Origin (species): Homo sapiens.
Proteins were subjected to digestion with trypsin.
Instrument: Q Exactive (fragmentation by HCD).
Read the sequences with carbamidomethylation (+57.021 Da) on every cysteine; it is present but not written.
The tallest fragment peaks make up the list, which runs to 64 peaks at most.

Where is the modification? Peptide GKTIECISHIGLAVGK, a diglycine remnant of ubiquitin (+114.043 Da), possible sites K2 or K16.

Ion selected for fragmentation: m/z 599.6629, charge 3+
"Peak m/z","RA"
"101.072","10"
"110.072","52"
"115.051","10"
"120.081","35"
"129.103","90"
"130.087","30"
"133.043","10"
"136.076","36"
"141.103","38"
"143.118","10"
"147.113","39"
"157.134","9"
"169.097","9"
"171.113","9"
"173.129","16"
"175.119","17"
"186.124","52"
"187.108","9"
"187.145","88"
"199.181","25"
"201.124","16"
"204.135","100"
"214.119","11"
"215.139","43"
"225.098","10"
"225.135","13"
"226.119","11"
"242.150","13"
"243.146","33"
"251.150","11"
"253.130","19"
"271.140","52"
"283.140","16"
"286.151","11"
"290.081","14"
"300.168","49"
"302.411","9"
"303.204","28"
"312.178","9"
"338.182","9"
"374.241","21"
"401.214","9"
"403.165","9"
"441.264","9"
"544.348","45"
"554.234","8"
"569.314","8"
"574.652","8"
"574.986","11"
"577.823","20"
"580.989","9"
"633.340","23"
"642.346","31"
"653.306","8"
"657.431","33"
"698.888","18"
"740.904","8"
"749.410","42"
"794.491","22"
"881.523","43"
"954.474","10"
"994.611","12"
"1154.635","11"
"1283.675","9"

So it is K2: GK[GG]TIECISHIGLAVGK. Localization to K2 is in line with y2 at 204.135, b2 at 300.168 and y6 at 544.348; localization to K16 is not.

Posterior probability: 99%
Annotated peaks: 110.07 (imm. H); 129.10 (y1-H2O); 130.09 (y1-NH3); 133.04 (imm. C(cam)); 143.12 (int(IG-CO)); 147.11 (y1); 171.11 (int(IG)); 173.13 (int(IS-CO)); 186.12 (y2-H2O); 187.11 (y2-NH3); 187.15 (int(TI-CO)); 201.12 (int(IS)); 204.14 (y2); 215.14 (int(TI)); 225.10 (int(SH)); 242.15 (int(GLA)); 251.15 (int(HI)); 283.14 (b2-NH3); 290.08 (int(EC)); 300.17 (b2); 303.20 (y3); 338.18 (int(ISH)); 374.24 (y4); 401.21 (b3); 403.17 (int(IEC)); 441.26 (y9++); 544.35 (y6); 569.31 (y11-NH3++); 577.82 (y11++); 633.34 (y12-H2O++); 642.35 (y12++); 657.43 (y7); 698.89 (y13++); 740.90 (y14-NH3++); 749.41 (y14++); 794.49 (y8); 881.52 (y9); 994.61 (y10); 1154.64 (y11); 1283.68 (y12)